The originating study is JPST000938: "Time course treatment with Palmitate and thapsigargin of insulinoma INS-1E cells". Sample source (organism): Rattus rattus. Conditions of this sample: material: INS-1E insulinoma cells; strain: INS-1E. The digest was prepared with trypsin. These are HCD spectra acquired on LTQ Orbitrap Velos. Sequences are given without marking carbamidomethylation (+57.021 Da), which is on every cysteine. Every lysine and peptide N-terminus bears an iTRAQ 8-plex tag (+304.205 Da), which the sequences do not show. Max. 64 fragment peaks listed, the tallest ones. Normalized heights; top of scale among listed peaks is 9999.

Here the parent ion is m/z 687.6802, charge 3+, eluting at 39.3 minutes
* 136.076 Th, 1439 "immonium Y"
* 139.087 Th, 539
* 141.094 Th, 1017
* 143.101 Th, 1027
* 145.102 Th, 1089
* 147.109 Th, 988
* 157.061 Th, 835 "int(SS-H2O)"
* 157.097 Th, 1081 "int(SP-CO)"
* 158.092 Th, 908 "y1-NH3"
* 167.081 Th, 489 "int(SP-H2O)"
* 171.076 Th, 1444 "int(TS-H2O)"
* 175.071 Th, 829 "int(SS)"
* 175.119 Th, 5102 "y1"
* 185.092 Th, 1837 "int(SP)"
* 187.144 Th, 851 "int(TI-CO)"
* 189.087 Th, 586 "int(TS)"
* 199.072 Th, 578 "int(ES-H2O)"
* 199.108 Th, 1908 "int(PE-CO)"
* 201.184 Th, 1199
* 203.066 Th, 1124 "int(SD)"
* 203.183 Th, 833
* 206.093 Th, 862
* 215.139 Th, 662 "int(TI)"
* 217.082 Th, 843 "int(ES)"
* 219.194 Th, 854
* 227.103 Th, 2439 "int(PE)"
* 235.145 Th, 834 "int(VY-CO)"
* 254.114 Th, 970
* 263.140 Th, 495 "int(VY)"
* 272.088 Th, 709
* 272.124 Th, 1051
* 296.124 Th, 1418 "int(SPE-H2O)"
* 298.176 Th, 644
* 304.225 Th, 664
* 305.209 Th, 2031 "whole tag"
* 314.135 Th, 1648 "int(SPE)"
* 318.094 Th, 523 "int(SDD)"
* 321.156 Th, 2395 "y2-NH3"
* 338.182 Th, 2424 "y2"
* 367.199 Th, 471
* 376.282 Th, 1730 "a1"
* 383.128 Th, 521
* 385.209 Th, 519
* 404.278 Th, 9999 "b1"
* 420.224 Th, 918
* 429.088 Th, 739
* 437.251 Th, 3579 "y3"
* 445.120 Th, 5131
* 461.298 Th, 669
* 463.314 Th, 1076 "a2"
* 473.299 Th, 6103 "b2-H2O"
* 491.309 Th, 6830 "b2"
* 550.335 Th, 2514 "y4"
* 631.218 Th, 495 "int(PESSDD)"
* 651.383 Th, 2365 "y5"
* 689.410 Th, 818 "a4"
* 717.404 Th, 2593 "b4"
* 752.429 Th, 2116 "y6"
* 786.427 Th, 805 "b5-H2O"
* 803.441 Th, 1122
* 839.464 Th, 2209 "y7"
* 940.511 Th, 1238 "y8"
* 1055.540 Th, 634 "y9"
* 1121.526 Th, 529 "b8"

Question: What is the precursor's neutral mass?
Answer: With 1.00728 as the proton mass, (m/z − 1.00728) × 3 = 2060.019 Da.

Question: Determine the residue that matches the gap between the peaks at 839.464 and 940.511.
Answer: Difference 101.047, in line with threonine (T) (residue mass 101.048).

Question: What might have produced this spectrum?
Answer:
- VSPESSDDTSTTIVYR | very high

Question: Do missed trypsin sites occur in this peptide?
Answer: Missed sites: 0.

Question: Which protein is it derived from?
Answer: Isoform 2 of Glutaminase kidney isoform, mitochondrial (Gls, P13264-2, Rattus norvegicus), residues 580 to 595.

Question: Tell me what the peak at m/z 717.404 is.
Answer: The annotation at m/z 717.404 is b4, which stands for the first 4 residues (VSPE), charge 1+.

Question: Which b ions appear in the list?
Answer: b1, b2, b4 and b8.